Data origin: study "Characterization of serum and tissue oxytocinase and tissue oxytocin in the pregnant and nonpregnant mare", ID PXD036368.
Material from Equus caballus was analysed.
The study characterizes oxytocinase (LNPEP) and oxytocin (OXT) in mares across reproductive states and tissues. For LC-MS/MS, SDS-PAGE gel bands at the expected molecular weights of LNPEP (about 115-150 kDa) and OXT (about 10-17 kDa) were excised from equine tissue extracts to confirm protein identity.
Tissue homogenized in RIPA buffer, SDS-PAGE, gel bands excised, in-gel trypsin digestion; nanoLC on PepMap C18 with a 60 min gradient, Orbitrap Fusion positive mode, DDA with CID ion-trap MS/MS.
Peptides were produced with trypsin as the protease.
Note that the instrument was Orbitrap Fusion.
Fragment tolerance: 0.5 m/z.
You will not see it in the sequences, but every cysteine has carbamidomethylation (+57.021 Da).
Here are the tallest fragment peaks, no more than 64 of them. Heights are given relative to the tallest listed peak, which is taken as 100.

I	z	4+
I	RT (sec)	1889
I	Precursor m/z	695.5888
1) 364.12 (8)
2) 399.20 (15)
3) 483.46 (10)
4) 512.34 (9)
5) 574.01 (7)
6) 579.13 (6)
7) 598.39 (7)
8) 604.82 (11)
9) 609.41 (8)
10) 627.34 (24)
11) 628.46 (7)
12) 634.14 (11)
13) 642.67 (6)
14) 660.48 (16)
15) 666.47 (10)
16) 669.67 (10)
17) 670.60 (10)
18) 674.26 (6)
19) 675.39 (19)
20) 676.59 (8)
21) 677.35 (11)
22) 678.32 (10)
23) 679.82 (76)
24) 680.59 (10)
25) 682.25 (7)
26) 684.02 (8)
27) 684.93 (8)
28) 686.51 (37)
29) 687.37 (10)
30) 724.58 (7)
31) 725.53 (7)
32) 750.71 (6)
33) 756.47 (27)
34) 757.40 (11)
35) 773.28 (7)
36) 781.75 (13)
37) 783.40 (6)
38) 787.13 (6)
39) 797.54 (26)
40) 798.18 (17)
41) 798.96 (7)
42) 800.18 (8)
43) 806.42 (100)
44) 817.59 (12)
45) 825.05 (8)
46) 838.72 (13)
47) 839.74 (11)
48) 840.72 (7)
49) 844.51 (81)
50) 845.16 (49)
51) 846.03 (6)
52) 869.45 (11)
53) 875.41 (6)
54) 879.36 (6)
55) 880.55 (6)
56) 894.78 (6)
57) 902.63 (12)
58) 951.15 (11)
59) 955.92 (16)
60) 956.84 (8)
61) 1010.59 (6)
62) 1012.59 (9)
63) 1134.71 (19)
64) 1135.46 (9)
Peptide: TM[Oxidation]DPVRYPGLADKYESALEDLHSR
Certainty: very strong, 99%
Mods: oxidation on M2; Elemental formula: C120H187N33O41S; Precursor mass error: -0.8 ppm; Cleavages seen: 13 of 23; Observed mass: 2778.326 Da
Peak labels:
m/z 806.42: y21+++
m/z 844.51: y22+++
m/z 756.47: y6+
m/z 627.34: y5+
m/z 1134.71: b20++
m/z 955.92: b17++
m/z 660.48: y11++
m/z 399.20: y3+
m/z 781.75: y13++
m/z 902.63: y16++
m/z 817.59: y14++
m/z 757.40: y6+ iso1
m/z 869.45: y7+
m/z 951.15: y17++
m/z 483.46: y12+++
m/z 512.34: y4+
m/z 1012.59: b18++
m/z 364.12: b3+
m/z 609.41: b11++ or y5-H2O+
m/z 628.46: y5+ iso1
m/z 574.01: b10++
m/z 724.58: y12++
m/z 1010.59: y9-NH3+
m/z 879.36: b7+